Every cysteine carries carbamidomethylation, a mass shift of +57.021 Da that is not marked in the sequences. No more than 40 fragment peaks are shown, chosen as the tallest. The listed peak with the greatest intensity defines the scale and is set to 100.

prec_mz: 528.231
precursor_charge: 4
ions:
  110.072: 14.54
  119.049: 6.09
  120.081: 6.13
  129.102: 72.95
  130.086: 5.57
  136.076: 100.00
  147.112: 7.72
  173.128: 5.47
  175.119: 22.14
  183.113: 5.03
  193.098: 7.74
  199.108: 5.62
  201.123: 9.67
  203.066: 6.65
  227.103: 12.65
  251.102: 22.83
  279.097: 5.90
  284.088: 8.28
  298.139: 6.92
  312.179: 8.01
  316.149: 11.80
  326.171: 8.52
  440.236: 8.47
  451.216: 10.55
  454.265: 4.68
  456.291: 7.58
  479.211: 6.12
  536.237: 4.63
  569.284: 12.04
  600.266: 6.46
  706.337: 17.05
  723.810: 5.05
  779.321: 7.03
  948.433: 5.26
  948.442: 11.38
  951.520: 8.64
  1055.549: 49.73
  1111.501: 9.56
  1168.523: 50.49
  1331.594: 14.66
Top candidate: LSDYGQDYGYNQHEQHR
Confidence: 0.99
Alternative assignments: none
Backbone bonds with an ion: 14 of 16 | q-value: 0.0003 | Species: Brachypodium distachyon | Neutral mass: 2108.895 Da
Peak identities: 175.119 y1, 312.179 y2, 440.236 y3, 569.284 y4, 706.337 y5, 948.442 y7, 1111.501 y8, 1168.523 y9, 1331.594 y10, 723.810 y11++, 201.123 b2, 316.149 b3, 479.211 b4, 536.237 b5, 779.321 b7, 183.113 b2-H2O, 298.139 b3-H2O, 173.128 a2, 451.216 a4, 203.066 internal SD, 251.102 internal DY-CO, 279.097 internal DY, 110.072 imm H, 136.076 imm Y

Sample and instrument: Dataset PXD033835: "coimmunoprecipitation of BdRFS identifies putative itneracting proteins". The analysed material came from Brachypodium distachyon. The sample: material: leaf; health: healthy; extract: co-immunoprecipitation eluate, in-gel trypsin digest. Enzyme: trypsin. Recorded on Q Exactive HF. Fragment m/z values are singly charged equivalents where a charge could be assigned, and as recorded otherwise.